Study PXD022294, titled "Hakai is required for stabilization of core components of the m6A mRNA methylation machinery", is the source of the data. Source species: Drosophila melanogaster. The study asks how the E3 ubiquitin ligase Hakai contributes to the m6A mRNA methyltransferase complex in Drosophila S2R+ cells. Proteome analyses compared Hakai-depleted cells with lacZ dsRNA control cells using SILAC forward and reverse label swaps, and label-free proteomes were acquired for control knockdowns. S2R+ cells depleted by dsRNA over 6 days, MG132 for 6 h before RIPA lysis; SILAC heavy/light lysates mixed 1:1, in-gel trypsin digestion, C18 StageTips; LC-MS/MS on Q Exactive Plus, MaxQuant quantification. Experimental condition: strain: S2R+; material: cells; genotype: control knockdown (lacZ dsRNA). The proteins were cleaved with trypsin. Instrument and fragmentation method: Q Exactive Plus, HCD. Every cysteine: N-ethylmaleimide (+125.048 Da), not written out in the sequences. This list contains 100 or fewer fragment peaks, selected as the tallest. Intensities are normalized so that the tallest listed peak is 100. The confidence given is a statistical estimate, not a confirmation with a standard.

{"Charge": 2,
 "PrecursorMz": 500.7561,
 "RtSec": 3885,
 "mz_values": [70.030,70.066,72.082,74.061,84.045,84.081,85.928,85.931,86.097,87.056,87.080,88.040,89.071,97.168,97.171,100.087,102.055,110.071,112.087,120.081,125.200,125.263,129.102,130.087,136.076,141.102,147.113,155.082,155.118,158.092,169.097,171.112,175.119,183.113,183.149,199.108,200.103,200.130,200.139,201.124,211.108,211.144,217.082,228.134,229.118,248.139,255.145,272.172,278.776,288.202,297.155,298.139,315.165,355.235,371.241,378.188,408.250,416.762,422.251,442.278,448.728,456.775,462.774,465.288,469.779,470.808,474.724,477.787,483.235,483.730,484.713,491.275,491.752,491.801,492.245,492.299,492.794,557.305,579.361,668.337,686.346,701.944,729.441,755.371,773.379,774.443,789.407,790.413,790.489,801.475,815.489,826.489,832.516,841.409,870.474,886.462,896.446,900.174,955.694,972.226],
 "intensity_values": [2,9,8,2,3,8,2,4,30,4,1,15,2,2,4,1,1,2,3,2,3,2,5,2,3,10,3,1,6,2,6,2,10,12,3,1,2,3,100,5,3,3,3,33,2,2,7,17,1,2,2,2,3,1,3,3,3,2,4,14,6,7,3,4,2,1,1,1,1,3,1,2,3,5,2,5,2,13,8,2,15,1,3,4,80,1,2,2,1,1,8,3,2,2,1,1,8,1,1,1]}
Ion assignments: immonium P = 70.066; immonium V = 72.082; immonium E-H2O = 84.045; immonium L/I = 86.097; a1 = 87.056; immonium D = 88.040; immonium E = 102.055; immonium R-NH3 = 112.087; y1-NH3 = 158.092; internal AV = 171.112; y1 = 175.119; internal LS-H2O = 183.113; a2 = 200.139; internal LS = 201.124; b2-NH3 = 211.108; internal SE = 217.082; b2 = 228.134; y2-NH3 = 255.145; y2 = 272.172; b3-H2O = 297.155; b3-NH3 = 298.139; b3 = 315.165; y3 = 371.241; y7-H2O++ = 378.188; y4 = 442.278; precursor-H2O++ = 491.752; precursor-NH3++ = 492.245; y5 = 557.305; y6-H2O = 668.337; y6 = 686.346; y7-H2O = 755.371; y7 = 773.379; y8 = 886.462
Best candidate: NLSEDAVPR 99%
Modifications: none
Molecular formula: C41H69N13O16
Monoisotopic mass: 999.4985 Da
Mass error: -0.9 ppm
Cleavages seen: 8 of 8
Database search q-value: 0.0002
Source protein: Smallminded, isoform A (smid, Q9VS62)
Location: 203-211
Neutral mass: 999.498 Da
Order taken from the database: none
Another precursor seems to contribute: APPRPPLPR [z=2] - b2 = 169.097; b4 = 422.251; y5 = 579.361; b7 = 729.441; b8 = 826.489; y7 = 832.516